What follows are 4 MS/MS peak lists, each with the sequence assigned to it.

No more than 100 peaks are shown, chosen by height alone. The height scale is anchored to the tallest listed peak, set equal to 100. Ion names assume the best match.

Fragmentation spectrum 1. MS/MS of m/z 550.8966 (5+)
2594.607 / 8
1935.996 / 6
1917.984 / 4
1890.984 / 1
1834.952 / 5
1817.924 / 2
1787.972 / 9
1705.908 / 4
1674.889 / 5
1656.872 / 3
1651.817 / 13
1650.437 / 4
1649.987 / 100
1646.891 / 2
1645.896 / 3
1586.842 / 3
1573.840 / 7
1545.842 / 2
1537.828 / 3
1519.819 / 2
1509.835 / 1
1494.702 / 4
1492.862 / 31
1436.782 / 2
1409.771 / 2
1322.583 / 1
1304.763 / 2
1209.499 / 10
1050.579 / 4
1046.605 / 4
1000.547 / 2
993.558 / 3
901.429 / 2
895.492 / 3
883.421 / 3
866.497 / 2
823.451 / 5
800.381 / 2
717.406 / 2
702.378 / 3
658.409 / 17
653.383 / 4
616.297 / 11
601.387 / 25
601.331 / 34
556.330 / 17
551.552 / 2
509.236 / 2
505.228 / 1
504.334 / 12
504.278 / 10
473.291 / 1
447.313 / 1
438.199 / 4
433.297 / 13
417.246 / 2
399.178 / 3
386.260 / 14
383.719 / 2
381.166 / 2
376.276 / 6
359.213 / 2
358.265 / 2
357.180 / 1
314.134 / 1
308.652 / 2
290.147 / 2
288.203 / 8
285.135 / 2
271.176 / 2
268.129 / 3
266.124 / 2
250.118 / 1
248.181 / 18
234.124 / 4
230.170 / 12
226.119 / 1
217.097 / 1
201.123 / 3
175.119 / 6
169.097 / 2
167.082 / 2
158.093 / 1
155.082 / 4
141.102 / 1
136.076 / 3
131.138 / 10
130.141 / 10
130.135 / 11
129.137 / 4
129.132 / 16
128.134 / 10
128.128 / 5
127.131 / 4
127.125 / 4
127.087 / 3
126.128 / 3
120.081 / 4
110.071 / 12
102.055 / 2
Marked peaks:
y1 175.12
y2 288.20
y3 417.25
y4 504.28
y5 601.33
y6 702.38
y13 1645.90
y13²⁺ 823.45
b11 1705.91
b12 1834.95
b13 1936.00
y1-NH3 158.09
y2-NH3 271.18
b12-NH3 1817.92
b13-H2O 1917.98
PSE internal 314.13
Imm-E 102.06
Imm-H 110.07
Imm-F 120.08
Imm-Y 136.08
tag ion 230.17
tag reporter 126.13
tag reporter 127.13
tag reporter 127.13
tag reporter 128.13
tag reporter 128.13
tag reporter 129.13
tag reporter 129.14
tag reporter 130.14
tag reporter 130.14
tag reporter 131.14
y13 iso1 1646.89
Potential peptides:
1. [TMT6plex]-NFHQYSVEGGK[TMT6plex]ETLTPSELR: 0.99
Theoretical neutral mass: 2749.4441 Da; Error: +0.9 ppm; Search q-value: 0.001; Residues whose order the peaks leave open: N1-V7, E8-K11

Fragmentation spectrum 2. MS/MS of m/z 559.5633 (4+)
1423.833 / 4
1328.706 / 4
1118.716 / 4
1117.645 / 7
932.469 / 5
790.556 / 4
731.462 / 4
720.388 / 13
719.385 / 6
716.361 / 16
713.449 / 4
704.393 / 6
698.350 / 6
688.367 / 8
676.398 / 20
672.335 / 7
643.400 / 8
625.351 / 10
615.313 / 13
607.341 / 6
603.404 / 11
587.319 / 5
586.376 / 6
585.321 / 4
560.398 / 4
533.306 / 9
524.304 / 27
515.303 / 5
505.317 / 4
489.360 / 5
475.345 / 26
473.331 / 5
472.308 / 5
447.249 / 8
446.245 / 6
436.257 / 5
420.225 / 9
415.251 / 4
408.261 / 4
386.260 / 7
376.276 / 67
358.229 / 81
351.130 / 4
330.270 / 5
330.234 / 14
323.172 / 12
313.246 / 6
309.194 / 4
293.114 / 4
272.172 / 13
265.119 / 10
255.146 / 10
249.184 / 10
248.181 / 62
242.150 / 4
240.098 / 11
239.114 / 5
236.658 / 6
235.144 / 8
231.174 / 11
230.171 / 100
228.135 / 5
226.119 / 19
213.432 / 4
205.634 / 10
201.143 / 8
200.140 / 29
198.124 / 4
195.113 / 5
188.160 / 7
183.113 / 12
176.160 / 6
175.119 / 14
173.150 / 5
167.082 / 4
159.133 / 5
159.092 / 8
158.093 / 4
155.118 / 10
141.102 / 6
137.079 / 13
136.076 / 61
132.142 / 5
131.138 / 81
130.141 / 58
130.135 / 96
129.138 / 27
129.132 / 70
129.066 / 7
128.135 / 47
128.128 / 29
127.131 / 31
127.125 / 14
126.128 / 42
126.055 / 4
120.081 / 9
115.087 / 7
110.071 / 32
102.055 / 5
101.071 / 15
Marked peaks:
y1 376.28
y2 475.35
y3 603.40
y4 731.46
b1 358.23
b3 615.31
b4 716.36
y3-NH3 586.38
y4-H2O 713.45
b4-H2O 698.35
a1 330.23
a3 587.32
a4 688.37
PPQ internal 323.17
PPPQ internal 420.23
PPQL internal 436.26
PPPQL internal 533.31
Imm-Q 101.07
tag ion 230.17
tag reporter 126.13
tag reporter 127.13
tag reporter 127.13
tag reporter 128.13
tag reporter 128.14
tag reporter 129.13
tag reporter 129.14
tag reporter 130.14
tag reporter 130.14
tag reporter 131.14
tag reporter iso1 132.14
tag ion iso1 231.17
Potential peptides:
1. [TMT6plex]-QPC[Carbamidomethyl]TPPPQLQQQQVK[TMT6plex]: 0.99
Theoretical neutral mass: 2234.2247 Da; Error: -0.3 ppm; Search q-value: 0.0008; Residues whose order the peaks leave open: P2-C3, P5-Q11

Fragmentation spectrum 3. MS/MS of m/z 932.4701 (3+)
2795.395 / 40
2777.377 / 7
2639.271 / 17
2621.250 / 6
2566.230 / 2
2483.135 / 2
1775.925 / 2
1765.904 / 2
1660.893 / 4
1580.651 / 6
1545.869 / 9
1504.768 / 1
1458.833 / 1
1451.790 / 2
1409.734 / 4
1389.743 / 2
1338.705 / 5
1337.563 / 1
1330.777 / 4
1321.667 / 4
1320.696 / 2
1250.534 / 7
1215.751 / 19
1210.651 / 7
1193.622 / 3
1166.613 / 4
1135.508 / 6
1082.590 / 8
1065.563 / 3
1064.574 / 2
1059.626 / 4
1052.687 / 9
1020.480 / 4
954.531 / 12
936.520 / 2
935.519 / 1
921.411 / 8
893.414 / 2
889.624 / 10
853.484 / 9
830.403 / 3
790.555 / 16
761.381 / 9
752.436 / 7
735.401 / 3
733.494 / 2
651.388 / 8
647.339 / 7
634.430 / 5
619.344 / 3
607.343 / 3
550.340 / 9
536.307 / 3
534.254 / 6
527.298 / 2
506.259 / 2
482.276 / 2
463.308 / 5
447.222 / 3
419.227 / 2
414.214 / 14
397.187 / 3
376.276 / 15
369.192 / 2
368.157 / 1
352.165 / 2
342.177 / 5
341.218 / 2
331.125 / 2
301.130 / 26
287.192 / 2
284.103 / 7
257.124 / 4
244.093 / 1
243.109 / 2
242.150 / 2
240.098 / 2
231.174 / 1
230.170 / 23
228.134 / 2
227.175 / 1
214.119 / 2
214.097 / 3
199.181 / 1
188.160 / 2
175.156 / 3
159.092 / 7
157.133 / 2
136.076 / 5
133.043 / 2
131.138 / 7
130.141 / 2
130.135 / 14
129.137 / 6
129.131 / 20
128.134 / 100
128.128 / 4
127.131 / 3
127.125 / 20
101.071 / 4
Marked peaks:
y1 376.28
y3 790.56
y4 889.62
y5 1052.69
y6 1215.75
y7 1330.78
y8 1458.83
y9 1545.87
y10 1660.89
y11 1775.93
b1 287.19
b2 447.22
b3 534.25
b4 647.34
b5 761.38
b6 921.41
b7 1020.48
b8 1135.51
b9 1250.53
b10 1337.56
b12 1580.65
a2 419.23
a3 506.26
a4 619.34
a6 893.41
p 2795.40
DSQ internal 331.13
Imm-Q 101.07
Imm-C(cam) 133.04
Imm-Y 136.08
tag ion 230.17
tag reporter 127.13
tag reporter 127.13
tag reporter 128.13
tag reporter 128.13
tag reporter 129.13
tag reporter 129.14
tag reporter 130.14
tag reporter 130.14
tag reporter 131.14
tag ion iso1 231.17
Potential peptides:
1. [TMT6plex]-GC[Carbamidomethyl]SLNC[Carbamidomethyl]VDDSQDYYVGK[TMT6plex]K[TMT6plex]: 0.99
Theoretical neutral mass: 2794.3875 Da; Error: +0.4 ppm; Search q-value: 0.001; Residues whose order the peaks leave open: G16-K17

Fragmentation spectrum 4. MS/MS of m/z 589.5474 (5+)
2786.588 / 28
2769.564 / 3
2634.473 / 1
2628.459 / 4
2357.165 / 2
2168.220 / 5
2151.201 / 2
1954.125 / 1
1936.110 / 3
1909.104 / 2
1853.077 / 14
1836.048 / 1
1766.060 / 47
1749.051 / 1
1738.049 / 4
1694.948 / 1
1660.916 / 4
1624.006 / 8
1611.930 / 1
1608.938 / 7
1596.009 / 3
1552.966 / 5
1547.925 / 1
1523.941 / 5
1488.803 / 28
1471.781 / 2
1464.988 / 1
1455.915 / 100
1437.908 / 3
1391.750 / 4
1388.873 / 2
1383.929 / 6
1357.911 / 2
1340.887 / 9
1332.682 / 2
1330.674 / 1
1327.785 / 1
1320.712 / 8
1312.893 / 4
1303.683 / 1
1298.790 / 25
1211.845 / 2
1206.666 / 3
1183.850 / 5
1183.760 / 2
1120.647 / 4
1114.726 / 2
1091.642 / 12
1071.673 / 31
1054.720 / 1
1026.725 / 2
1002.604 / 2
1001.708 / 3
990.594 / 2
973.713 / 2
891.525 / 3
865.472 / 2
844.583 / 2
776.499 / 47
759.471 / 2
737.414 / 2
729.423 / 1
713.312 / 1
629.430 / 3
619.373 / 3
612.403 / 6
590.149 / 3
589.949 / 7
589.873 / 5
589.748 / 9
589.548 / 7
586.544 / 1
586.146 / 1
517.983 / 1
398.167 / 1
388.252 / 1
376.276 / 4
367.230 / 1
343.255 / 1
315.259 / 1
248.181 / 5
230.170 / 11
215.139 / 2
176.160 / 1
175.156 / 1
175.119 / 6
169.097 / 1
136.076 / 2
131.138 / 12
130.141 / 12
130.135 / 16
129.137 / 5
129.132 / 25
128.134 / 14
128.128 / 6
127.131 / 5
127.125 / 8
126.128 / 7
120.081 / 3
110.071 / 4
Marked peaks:
y1 175.12
y3 629.43
y4 776.50
y5 891.53
y6 990.59
y7 1091.64
y8 1206.67
y9 1320.71
y10 1391.75
y11 1488.80
b3 1001.71
b5 1211.85
b6 1340.89
b7 1455.92
b8 1552.97
b9 1624.01
b10 1738.05
b11 1853.08
b12 1954.13
b14 2168.22
y3-NH3 612.40
y4-NH3 759.47
y9-NH3 1303.68
y11-NH3 1471.78
b7-H2O 1437.91
b11-NH3 1836.05
b12-H2O 1936.11
b14-NH3 2151.20
a3 973.71
a5 1183.85
a6 1312.89
a9 1596.01
p-NH3⁵⁺ 586.15
p⁵⁺ 589.55
PA internal 169.10
DPAN internal 398.17
Imm-F 120.08
tag ion 230.17
tag reporter 126.13
tag reporter 127.13
tag reporter 127.13
tag reporter 128.13
tag reporter 128.13
tag reporter 129.13
tag reporter 129.14
tag reporter 130.14
tag reporter 130.14
tag reporter 131.14
p⁵⁺ iso1 589.75
p⁵⁺ iso2 589.95
p⁵⁺ iso3 590.15
Potential peptides:
1. [TMT6plex]-GK[TMT6plex]K[TMT6plex]PIEDPANDTVDFPK[TMT6plex]R: 0.99
Theoretical neutral mass: 2942.7001 Da; Error: +0.2 ppm; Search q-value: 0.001; Residues whose order the peaks leave open: G1-K3, P4-I5, P16-K17

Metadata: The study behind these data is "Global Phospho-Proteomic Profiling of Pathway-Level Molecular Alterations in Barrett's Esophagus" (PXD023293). The sample comes from Homo sapiens. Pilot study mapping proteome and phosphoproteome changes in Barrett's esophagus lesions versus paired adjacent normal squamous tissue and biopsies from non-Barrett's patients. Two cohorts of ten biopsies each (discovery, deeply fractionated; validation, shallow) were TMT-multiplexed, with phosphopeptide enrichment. The proteins underwent trypsin digestion. The mass spectrometer used for acquisition was Q Exactive HF-X. Fragments with a clear isotope pattern were recalculated as singly charged ions.